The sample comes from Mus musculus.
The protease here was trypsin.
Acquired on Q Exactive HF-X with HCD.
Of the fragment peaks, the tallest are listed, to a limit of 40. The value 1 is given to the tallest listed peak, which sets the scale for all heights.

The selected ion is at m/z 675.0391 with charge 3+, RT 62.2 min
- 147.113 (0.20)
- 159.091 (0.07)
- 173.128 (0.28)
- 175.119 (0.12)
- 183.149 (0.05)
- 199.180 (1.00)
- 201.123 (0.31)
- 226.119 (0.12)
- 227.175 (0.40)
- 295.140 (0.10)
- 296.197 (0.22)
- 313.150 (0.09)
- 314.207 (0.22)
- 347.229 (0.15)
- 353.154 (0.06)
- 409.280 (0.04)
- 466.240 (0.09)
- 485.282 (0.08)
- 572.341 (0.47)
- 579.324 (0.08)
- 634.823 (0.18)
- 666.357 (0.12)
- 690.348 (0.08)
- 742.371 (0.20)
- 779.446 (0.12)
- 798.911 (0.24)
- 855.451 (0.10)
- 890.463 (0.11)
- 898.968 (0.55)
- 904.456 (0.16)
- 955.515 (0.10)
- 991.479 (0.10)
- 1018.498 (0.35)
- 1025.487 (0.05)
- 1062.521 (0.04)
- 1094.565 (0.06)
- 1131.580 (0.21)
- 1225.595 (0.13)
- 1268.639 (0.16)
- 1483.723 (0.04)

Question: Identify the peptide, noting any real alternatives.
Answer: ILSILSQHINSNMPQSLK
Probability correct: 99%

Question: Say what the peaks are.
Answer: y1 147.113, LS-CO internal 173.128, a2 199.180, LS internal 201.123, PQ internal 226.119, b2 227.175, PQS-H2O internal 295.140, b3-H2O 296.197, PQS internal 313.150, b3 314.207, y3 347.229, SQH internal 353.154, b4-H2O 409.280, LSQH internal 466.240, y5 572.341, y11^2 634.823, y13^2 742.371, y14^2 798.911, y15^2 855.451, y16-NH3^2 890.463, y16^2 898.968, y8 904.456, y17^2 955.515, y9 1018.498, y10 1131.580, y11 1268.639, y13 1483.723

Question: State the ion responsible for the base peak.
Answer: Peak at m/z 199.180, assigned a2: the first 2 residues (IL), charge 1+, minus CO.